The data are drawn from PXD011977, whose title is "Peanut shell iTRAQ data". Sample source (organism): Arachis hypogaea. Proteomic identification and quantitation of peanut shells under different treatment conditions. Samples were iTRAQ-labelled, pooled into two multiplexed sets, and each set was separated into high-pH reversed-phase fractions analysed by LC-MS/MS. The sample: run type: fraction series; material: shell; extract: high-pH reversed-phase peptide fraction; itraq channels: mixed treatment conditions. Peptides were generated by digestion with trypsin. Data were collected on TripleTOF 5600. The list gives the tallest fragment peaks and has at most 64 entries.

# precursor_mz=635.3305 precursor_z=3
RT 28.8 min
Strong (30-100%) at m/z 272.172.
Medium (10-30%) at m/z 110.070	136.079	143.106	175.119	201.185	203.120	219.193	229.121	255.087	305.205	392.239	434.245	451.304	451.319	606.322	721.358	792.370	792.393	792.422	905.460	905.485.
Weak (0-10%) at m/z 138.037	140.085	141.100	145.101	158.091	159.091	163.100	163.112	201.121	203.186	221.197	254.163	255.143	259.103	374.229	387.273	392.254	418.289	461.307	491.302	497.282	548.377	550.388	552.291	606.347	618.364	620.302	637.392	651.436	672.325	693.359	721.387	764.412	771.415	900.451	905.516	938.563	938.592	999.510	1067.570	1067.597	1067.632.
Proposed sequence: [+304.2054]-SVN[+0.9840]DAIVEVVEGDPR
ID confidence: 95%
Modified residues: an iTRAQ 8-plex tag on the N-terminus and deamidation on N3 | Elemental formula: C74[13C]7H134N21[15N]O30 | Theoretical neutral mass: 1902.9841 Da | Intensity explained: 37% | Backbone bonds with an ion: 10 of 14 | Protein match: UspA domain-containing protein (Ahy_B06g080546, A0A444YI97) | Measured neutral mass: 1902.970 Da | Stretches of unproven order: V2-N3, V10-D13
Fragment assignments:
158.091 y1-17
175.119 y1
254.163 y2-18
255.143 y2-17
272.172 y2
392.239 b1
606.347 b3
672.325 y6
721.358 b4
764.412 a5
771.415 y7
792.393 b5
900.451 y8
905.485 b6
999.510 y9